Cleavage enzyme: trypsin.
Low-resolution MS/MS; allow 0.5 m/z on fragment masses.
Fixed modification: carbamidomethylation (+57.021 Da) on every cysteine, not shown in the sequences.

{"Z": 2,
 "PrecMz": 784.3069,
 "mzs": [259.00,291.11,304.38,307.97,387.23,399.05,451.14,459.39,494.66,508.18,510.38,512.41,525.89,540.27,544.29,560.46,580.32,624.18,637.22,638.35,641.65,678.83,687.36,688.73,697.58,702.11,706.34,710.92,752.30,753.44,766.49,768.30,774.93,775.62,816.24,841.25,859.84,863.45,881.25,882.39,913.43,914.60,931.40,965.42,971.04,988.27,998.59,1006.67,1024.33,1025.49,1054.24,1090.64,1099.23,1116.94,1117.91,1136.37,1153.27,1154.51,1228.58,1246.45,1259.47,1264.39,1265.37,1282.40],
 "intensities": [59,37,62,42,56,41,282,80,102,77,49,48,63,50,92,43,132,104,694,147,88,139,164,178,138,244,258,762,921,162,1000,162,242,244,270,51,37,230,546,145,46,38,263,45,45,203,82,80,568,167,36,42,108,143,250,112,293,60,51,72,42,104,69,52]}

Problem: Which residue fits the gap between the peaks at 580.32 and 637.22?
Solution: They sit 56.90 apart, and that matches glycine (G) (residue mass 57.02).

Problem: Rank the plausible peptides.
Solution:
1) GVEEEE[+14.0157]EDGEM[+15.9949]RE	very likely

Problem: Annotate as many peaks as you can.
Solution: 451.14 -> y3+, 580.32 -> y4+, 637.22 -> y5+, 752.30 -> y6+, 881.25 -> y7+, 1024.33 -> y8+, 1153.27 -> y9+, 1282.40 -> y10+, 641.65 -> y10++, 706.34 -> y11++, 544.29 -> b5+, 687.36 -> b6+, 816.24 -> b7+, 931.40 -> b8+, 988.27 -> b9+, 1264.39 -> b11+, 710.92 -> b12++, 1136.37 -> y9-NH3+, 913.43 -> b8-H2O+, 1099.23 -> b10-H2O+, 1246.45 -> b11-H2O+, 387.23 -> a4+, 638.35 -> y5+ isotope, 753.44 -> y6+ isotope, 882.39 -> y7+ isotope, 1025.49 -> y8+ isotope

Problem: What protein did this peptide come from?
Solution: Small nuclear ribonucleoprotein F (SNRPF, P62306), residues 74 to 86.

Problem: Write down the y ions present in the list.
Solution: y3, y4, y5, y6, y7, y8, y9, y10 and y11.